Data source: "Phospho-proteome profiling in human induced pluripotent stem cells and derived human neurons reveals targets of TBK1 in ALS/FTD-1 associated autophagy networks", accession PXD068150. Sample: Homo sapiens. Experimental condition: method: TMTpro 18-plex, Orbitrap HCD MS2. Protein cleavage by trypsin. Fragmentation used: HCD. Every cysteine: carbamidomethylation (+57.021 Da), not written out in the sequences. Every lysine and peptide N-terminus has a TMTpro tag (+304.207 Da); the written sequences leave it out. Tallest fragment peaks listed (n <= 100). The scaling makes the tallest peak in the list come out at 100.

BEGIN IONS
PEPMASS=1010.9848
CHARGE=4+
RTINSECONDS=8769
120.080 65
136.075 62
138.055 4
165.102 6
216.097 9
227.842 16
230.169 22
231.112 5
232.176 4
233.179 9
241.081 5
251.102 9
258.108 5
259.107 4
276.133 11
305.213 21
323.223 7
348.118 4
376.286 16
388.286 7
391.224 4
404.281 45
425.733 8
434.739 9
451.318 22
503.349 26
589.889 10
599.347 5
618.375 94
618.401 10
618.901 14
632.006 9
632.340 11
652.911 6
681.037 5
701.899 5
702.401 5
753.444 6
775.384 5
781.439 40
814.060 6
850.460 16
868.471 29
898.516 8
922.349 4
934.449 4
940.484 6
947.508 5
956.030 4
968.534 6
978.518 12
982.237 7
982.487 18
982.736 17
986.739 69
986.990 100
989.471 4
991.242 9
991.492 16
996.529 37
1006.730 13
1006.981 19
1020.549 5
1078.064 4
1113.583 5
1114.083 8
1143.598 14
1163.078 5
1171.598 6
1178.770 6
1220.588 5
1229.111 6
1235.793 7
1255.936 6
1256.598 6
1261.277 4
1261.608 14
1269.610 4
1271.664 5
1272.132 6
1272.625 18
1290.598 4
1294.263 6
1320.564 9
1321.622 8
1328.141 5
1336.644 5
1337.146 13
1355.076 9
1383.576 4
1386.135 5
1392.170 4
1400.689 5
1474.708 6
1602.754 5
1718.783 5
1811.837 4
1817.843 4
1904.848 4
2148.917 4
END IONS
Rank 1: VVDYSQFQESDDADEDYGRDS[Phospho]GPPTKK
Probability correct: 99%
PTMs: phosphorylation on S21 | Molecular formula: C153[13C]21H266N37[15N]6O64P | Error: -1.1 ppm | Bonds covered: 16 of 26 | Measured neutral mass: 4039.910 Da | Stretches of unproven order: S10-D11, A13-D16, Y17-D20, P23-K26
Matched peaks: imm F at 120.080; imm Y at 136.075; int SQ at 216.097; int YS at 251.102; int QE at 258.108; int QF at 276.133; whole tag at 305.213; a1 at 376.286; b1 at 404.281; y1 at 451.318; b2 at 503.349; y5 2+ at 589.889; b3 at 618.375; y6 2+ at 618.401; y6 2+ M+1 at 618.901; y11 3+ at 632.006; y11 3+ M+1 at 632.340; y7-H3PO4 2+ at 652.911; y7 2+ at 701.899; y7 2+ M+1 at 702.401; a4 at 753.444; y15 3+ at 775.384; b4 at 781.439; b5-H2O at 850.460; b5 at 868.471; y11-H3PO4 2+ at 898.516; y11 2+ at 947.508; y12-H3PO4 2+ at 956.030; a6 at 968.534; b6-H2O at 978.518; b6 at 996.529; parent-NH3 4+ at 1006.730; parent-NH3 4+ M+1 at 1006.981; y13-H3PO4 2+ at 1020.549; y14-H3PO4 2+ at 1078.064; y15-H3PO4 2+ at 1113.583; y15-H3PO4 2+ M+1 at 1114.083; b7 at 1143.598; y5 at 1178.770; y6 at 1235.793; b8 at 1271.664; y18-H3PO4 2+ at 1272.132; y18-H3PO4 2+ M+1 at 1272.625; y19-H3PO4 2+ at 1336.644; y19-H3PO4 2+ M+1 at 1337.146; b9 at 1400.689; b11 at 1602.754